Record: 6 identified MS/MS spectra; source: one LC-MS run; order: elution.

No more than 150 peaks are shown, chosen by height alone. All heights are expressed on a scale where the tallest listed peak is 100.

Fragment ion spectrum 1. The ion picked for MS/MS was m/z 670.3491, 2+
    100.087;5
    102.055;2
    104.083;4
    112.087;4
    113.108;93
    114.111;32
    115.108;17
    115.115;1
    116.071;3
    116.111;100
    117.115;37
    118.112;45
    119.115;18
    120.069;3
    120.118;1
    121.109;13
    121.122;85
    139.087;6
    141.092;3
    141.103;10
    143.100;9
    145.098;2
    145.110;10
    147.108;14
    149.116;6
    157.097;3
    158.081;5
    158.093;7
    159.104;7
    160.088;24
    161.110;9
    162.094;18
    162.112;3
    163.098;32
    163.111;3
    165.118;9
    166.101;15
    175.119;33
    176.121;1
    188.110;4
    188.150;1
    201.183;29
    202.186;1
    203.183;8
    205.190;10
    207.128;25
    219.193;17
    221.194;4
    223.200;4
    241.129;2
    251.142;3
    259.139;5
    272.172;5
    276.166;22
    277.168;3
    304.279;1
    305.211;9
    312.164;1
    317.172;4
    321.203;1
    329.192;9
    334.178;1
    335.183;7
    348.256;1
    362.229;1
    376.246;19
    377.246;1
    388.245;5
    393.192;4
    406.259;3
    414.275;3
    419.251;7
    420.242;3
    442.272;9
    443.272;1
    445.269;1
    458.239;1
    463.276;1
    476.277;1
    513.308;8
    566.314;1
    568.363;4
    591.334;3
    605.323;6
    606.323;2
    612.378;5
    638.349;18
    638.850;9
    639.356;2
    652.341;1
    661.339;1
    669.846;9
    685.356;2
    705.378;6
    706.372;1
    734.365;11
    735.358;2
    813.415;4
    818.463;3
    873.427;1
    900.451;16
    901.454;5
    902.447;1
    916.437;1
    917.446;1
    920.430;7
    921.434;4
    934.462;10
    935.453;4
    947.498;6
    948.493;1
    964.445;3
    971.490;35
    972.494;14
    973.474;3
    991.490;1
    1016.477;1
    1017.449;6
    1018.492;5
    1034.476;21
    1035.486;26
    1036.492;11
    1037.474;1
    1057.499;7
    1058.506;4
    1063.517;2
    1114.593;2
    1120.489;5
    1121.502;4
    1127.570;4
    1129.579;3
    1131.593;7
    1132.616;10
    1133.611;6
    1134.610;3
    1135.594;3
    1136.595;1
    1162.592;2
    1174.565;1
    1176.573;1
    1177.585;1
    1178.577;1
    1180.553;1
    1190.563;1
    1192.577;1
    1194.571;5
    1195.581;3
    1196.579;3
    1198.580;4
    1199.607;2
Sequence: [iTRAQ8plex]-ASQNLEAM[Oxidation]R
Probability correct: 0.90
Modifications: an iTRAQ 8-plex tag on the N-terminus and oxidation on M8 | Formula: C47[13C]7H94N17[15N]O19S | From protein: Apolipoprotein Eb (A0A3Q1F5C2) | Residues: 171-179 | Neutral mass: 1338.684 Da | Residues the ladder does not order: A7-M8
Assigned peaks: 175.119: y1 +R, 393.192: y3 +AM[Oxidation], 964.445: y8, 376.246: b1 +[iTRAQ8plex]-A, 463.276: b2 +S, 591.334: b3 +Q, 705.378: b4 +N, 818.463: b5 +L, 947.498: b6 +E, 158.093: y1-NH3, 329.192: y3-CH4SO, 685.356: y6-CH4SO, 813.415: y7-CH4SO, 900.451: y8-CH4SO, 445.269: b2-H2O, 348.256: a1, 638.349: p-CH4SO++, 661.339: p-H2O++, 102.055: immonium E, 112.087: immonium R-NH3, 305.211: tag ion, 113.108: tag reporter, 114.111: tag reporter, 115.108: tag reporter, 115.115: tag reporter, 116.111: tag reporter, 117.115: tag reporter, 118.112: tag reporter, 119.115: tag reporter, 120.118: tag reporter, 121.109: tag reporter, 121.122: tag reporter, 176.121: y1 isotope, 638.850: p-CH4SO++ isotope, 639.356: p-CH4SO++ 2nd isotope, 901.454: y8-CH4SO isotope, 948.493: b6 isotope
Another precursor seems to contribute: [iTRAQ8plex]-NGEEISETR [z=2] - 276.166: y2, 476.277: b2, 605.323: y5, 734.365: y6, 920.430: y8, 1063.517: b7

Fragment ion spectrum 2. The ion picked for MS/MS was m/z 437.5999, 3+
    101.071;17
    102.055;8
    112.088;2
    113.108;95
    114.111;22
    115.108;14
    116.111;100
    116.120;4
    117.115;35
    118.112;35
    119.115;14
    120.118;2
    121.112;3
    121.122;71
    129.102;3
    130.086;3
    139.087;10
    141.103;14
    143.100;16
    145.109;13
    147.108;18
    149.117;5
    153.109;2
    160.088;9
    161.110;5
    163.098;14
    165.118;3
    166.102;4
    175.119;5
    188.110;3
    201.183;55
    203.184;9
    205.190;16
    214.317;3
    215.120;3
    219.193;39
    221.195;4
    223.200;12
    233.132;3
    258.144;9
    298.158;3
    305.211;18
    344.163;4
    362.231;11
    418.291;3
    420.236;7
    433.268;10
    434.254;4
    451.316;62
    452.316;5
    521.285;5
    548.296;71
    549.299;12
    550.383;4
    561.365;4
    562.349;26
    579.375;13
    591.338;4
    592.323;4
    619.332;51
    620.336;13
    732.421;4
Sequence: [iTRAQ8plex]-GADAIQK[iTRAQ8plex]
Probability correct: 0.99
Modifications: an iTRAQ 8-plex tag on the N-terminus and an iTRAQ 8-plex tag on K7 | Formula: C43[13C]14H99N15[15N]2O17 | From protein: Calcium-transporting ATPase (A0A3Q1EGS4) | Residues: 49-55 | Neutral mass: 1309.778 Da | Residues the ladder does not order: none
Assigned peaks: 451.316: y1 +K[iTRAQ8plex], 579.375: y2 +Q, 362.231: b1 +[iTRAQ8plex]-G, 433.268: b2 +A, 548.296: b3 +D, 619.332: b4 +A, 732.421: b5 +I, 561.365: y2-H2O, 562.349: y2-NH3, 591.338: a4, 101.071: immonium Q, 305.211: tag ion, 113.108: tag reporter, 114.111: tag reporter, 115.108: tag reporter, 116.111: tag reporter, 116.120: tag reporter, 117.115: tag reporter, 118.112: tag reporter, 119.115: tag reporter, 120.118: tag reporter, 121.112: tag reporter, 121.122: tag reporter, 452.316: y1 isotope, 549.299: b3 isotope, 620.336: b4 isotope

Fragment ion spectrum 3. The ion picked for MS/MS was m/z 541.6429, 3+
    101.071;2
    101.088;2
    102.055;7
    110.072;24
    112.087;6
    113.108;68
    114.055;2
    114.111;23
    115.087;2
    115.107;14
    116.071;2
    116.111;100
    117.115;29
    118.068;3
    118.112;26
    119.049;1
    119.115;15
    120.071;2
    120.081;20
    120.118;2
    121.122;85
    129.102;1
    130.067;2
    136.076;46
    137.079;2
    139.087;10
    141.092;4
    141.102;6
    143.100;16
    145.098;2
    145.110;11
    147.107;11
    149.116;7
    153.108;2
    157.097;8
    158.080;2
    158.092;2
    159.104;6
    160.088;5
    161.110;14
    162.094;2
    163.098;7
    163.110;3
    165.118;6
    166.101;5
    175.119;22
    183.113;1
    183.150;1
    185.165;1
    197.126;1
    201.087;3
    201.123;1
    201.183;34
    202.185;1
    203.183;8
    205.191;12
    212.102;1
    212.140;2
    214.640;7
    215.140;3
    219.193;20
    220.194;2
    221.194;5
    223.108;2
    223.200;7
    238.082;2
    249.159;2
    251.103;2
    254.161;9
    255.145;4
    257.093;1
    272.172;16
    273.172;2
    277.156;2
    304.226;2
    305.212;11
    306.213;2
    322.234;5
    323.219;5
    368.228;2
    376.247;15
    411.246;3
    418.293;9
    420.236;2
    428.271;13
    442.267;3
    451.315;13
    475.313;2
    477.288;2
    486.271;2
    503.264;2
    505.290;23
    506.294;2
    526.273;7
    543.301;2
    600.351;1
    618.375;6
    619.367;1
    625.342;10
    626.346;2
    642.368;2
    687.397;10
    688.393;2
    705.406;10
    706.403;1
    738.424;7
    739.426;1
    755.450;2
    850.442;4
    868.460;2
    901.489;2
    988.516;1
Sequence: [iTRAQ8plex]-AELSYLVDRPR
Probability correct: 0.99
Modifications: an iTRAQ 8-plex tag on the N-terminus | Formula: C65[13C]7H119N20[15N]O21 | Neutral mass: 1621.907 Da | Residues the ladder does not order: none
Assigned peaks: 175.119: y1 +R, 272.172: y2 +P, 428.271: y3 +R, 214.640: y3++, 543.301: y4 +D, 642.368: y5 +V, 755.450: y6 +L, 376.247: b1 +[iTRAQ8plex]-A, 505.290: b2 +E, 618.375: b3 +L, 705.406: b4 +S, 868.460: b5 +Y, 158.092: y1-NH3, 254.161: y2-H2O, 255.145: y2-NH3, 411.246: y3-NH3, 526.273: y4-NH3, 625.342: y5-NH3, 738.424: y6-NH3, 901.489: y7-NH3, 988.516: y8-NH3, 687.397: b4-H2O, 102.055: immonium E, 112.087: immonium R-NH3, 136.076: immonium Y, 305.212: tag ion, 113.108: tag reporter, 114.111: tag reporter, 115.107: tag reporter, 116.111: tag reporter, 117.115: tag reporter, 118.112: tag reporter, 119.115: tag reporter, 120.118: tag reporter, 121.122: tag reporter, 137.079: immonium Y isotope, 215.140: y3++ isotope, 306.213: tag ion isotope, 506.294: b2 isotope, 626.346: y5-NH3 isotope, 706.403: b4 isotope, 739.426: y6-NH3 isotope

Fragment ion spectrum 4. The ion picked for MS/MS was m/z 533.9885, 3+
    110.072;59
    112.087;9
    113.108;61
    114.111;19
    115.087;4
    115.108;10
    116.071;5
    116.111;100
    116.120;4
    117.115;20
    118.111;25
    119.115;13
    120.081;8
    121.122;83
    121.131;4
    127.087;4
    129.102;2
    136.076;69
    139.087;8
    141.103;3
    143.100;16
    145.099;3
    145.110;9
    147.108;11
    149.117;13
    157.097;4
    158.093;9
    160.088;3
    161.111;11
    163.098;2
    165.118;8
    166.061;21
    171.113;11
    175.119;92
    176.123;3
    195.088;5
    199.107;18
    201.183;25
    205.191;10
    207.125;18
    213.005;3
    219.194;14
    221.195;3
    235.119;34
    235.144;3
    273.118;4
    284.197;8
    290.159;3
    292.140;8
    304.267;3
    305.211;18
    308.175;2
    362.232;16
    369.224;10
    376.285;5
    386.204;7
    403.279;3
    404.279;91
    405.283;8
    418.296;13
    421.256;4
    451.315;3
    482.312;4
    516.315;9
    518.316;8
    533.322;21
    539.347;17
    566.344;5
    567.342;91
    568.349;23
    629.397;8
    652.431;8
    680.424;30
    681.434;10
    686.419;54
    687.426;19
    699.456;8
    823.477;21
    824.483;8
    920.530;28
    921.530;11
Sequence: [iTRAQ8plex]-VYIPHGLILDR
Probability correct: 0.99
Modifications: an iTRAQ 8-plex tag on the N-terminus | Formula: C68[13C]7H122N19[15N]O18 | From protein: Hypoxanthine phosphoribosyltransferase (A0A3Q1I231) | Residues: 35-45 | Neutral mass: 1598.944 Da | Residues the ladder does not order: I8-D10
Assigned peaks: 175.119: y1 +R, 516.315: y4 +ILD, 629.397: y5 +L, 686.419: y6 +G, 823.477: y7 +H, 920.530: y8 +P, 404.279: b1 +[iTRAQ8plex]-V, 567.342: b2 +Y, 680.424: b3 +I, 158.093: y1-NH3, 273.118: y2-NH3, 386.204: y3-NH3, 376.285: a1, 539.347: a2, 652.431: a3, 171.113: internal GL, 195.088: internal HG, 207.125: internal PH-CO, 235.119: internal PH, 284.197: internal GLI, 292.140: internal PHG, 421.256: internal HGLI, 110.072: immonium H, 112.087: immonium R-NH3, 136.076: immonium Y, 305.211: tag ion, 113.108: tag reporter, 114.111: tag reporter, 115.108: tag reporter, 116.111: tag reporter, 116.120: tag reporter, 117.115: tag reporter, 118.111: tag reporter, 119.115: tag reporter, 121.122: tag reporter, 176.123: y1 isotope, 405.283: b1 isotope, 568.349: b2 isotope, 681.434: b3 isotope, 687.426: y6 isotope, 824.483: y7 isotope, 921.530: y8 isotope

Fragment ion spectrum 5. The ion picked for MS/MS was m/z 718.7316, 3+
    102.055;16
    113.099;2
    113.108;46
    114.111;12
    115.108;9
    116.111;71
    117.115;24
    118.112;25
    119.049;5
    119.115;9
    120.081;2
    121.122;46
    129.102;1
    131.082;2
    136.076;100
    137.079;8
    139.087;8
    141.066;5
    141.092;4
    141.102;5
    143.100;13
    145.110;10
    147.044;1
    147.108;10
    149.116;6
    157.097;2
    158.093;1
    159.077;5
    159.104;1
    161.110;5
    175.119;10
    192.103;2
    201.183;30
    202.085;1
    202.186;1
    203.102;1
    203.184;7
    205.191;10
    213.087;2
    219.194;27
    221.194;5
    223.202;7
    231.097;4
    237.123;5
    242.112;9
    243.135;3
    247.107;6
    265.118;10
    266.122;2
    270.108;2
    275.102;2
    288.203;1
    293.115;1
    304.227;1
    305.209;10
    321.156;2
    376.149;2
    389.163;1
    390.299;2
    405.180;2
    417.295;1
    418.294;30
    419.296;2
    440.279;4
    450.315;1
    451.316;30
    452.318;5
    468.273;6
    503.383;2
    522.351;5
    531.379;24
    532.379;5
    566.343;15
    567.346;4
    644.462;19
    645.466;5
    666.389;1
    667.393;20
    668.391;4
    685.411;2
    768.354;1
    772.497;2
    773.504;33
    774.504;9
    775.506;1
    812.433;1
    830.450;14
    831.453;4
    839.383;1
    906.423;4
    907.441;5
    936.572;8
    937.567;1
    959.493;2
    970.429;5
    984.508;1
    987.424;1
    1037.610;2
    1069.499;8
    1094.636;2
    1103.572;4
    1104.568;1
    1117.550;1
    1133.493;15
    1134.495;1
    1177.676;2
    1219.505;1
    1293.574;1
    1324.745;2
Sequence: [iTRAQ8plex]-LLLEYTGTEYTDK[iTRAQ8plex]
Probability correct: 0.99
Modifications: an iTRAQ 8-plex tag on the N-terminus and an iTRAQ 8-plex tag on K13 | Formula: C84[13C]14H156N20[15N]2O31 | From protein: glutathione transferase (A0A3Q1EE70) | Residues: 146-158 | Neutral mass: 2153.173 Da | Residues the ladder does not order: none
Assigned peaks: 451.316: y1 +K[iTRAQ8plex], 566.343: y2 +D, 667.393: y3 +T, 830.450: y4 +Y, 959.493: y5 +E, 418.294: b1 +[iTRAQ8plex]-L, 531.379: b2 +L, 644.462: b3 +L, 773.504: b4 +E, 936.572: b5 +Y, 1037.610: b6 +T, 1094.636: b7 +G, 1177.676: b8-H2O, 390.299: a1, 503.383: a2, 131.082: internal TG-CO, 141.066: internal TG-H2O, 159.077: internal TG, 203.102: internal TE-CO, 213.087: internal TE-H2O, 231.097: internal TE, 237.123: internal YT-CO, 247.107: internal YT-H2O, 265.118: internal YT, 389.163: internal TGTE, 102.055: immonium E, 136.076: immonium Y, 305.209: tag ion, 113.108: tag reporter, 114.111: tag reporter, 115.108: tag reporter, 116.111: tag reporter, 117.115: tag reporter, 118.112: tag reporter, 119.115: tag reporter, 121.122: tag reporter, 137.079: immonium Y isotope, 266.122: internal YT isotope, 419.296: b1 isotope, 452.318: y1 isotope, 532.379: b2 isotope, 567.346: y2 isotope, 645.466: b3 isotope, 668.391: y3 isotope, 774.504: b4 isotope, 775.506: b4 2nd isotope, 831.453: y4 isotope, 937.567: b5 isotope

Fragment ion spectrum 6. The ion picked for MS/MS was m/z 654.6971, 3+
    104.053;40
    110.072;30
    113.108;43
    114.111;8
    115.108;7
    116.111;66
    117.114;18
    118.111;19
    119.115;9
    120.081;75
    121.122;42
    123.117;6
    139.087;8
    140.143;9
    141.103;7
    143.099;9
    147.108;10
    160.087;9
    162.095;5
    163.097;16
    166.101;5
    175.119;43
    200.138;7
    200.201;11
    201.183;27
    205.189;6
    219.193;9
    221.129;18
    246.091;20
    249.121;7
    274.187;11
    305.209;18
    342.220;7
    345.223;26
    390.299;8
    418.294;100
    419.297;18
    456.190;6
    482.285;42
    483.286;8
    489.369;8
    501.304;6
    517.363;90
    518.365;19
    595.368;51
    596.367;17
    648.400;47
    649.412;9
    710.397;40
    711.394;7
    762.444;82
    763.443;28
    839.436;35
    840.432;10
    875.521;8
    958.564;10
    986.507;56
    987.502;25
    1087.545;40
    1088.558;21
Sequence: [iTRAQ8plex]-LVMNLTFEDIHAVR
Probability correct: 0.99
Modifications: an iTRAQ 8-plex tag on the N-terminus | Formula: C81[13C]7H144N23[15N]O24S | From protein: Cellular retinoic acid-binding protein 1 (A0A3Q1GP87) | Residues: 114-127 | Neutral mass: 1961.069 Da | Residues the ladder does not order: none
Assigned peaks: 175.119: y1 +R, 274.187: y2 +V, 345.223: y3 +A, 482.285: y4 +H, 595.368: y5 +I, 710.397: y6 +D, 839.436: y7 +E, 986.507: y8 +F, 1087.545: y9 +T, 418.294: b1 +[iTRAQ8plex]-L, 517.363: b2 +V, 648.400: b3 +M, 762.444: b4 +N, 875.521: b5 +L, 958.564: b6-H2O, 390.299: a1, 489.369: a2, 221.129: internal TF-CO, 246.091: internal MN, 249.121: internal TF, 104.053: immonium M, 110.072: immonium H, 305.209: tag ion, 113.108: tag reporter, 114.111: tag reporter, 115.108: tag reporter, 116.111: tag reporter, 117.114: tag reporter, 118.111: tag reporter, 119.115: tag reporter, 121.122: tag reporter, 419.297: b1 isotope, 483.286: y4 isotope, 518.365: b2 isotope, 596.367: y5 isotope, 711.394: y6 isotope, 763.443: b4 isotope, 987.502: y8 isotope, 1088.558: y9 isotope

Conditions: Sample from Acanthochromis polyacanthus. Experimental condition: material: whole brain; time: juvenile, 5 weeks old; extract: protein, tryptic peptides, SCX fractionated; mixed channels: control and elevated CO2 (short-term, long-term, inter-generational) for sensitive and tolerant parental phenotypes. Enzyme: trypsin. Note that the instrument was Q Exactive HF.